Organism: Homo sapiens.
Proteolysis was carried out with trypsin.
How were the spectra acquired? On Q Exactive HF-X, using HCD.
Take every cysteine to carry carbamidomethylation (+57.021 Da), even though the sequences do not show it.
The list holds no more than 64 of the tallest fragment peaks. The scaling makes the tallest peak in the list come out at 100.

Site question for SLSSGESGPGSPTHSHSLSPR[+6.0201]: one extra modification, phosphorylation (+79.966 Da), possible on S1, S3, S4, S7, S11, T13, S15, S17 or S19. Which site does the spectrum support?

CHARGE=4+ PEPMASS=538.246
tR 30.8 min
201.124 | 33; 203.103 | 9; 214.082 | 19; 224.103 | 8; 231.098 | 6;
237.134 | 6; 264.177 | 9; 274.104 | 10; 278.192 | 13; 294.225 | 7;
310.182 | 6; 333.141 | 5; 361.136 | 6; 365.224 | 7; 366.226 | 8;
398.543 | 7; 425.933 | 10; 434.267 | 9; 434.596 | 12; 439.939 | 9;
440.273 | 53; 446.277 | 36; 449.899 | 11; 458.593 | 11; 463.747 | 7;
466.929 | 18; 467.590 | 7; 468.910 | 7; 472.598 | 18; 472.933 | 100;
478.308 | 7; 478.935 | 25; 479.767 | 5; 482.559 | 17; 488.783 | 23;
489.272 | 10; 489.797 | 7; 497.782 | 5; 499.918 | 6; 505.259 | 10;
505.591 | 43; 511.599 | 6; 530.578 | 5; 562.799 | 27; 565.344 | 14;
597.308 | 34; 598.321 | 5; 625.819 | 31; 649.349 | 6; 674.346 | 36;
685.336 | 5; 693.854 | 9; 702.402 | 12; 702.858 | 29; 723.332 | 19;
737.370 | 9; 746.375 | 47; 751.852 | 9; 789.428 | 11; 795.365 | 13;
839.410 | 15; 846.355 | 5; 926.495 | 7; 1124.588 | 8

Agreement with y10^2 at 562.799 and y10 at 1124.588 is found for S11 but not for T13. On the basis of y13^3 at 482.559, y13^2 at 723.332 and y14^2 at 751.852, the site that fits is S11, not S7. y10^2 at 562.799, y7 at 789.428 and y10 at 1124.588 can be explained by S11 but not by S15. The modified site is S11, giving SLSSGESGPGS[+79.9663]PTHSHSLSPR[+6.0201].

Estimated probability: 0.99
Identified fragments: y15-98^2 (746.375); y13-98^2 (674.346); y11-98^2 (597.308); b2 (201.124); y12-98^2 (625.819); y14-98^2 (702.858); y10^2 (562.799); y13^2 (723.332); y13^3 (482.559); y17-98^2 (839.410); y5 (565.344); y15^2 (795.365); y2 (278.192); y6 (702.402); y7 (789.428); y9-18^2 (505.259); SGE internal (274.104); y14^2 (751.852); y10 (1124.588); y4 (478.308); y8^2 (463.747); y8 (926.495); y3 (365.224); SSGE internal (361.136); y15^3 (530.578)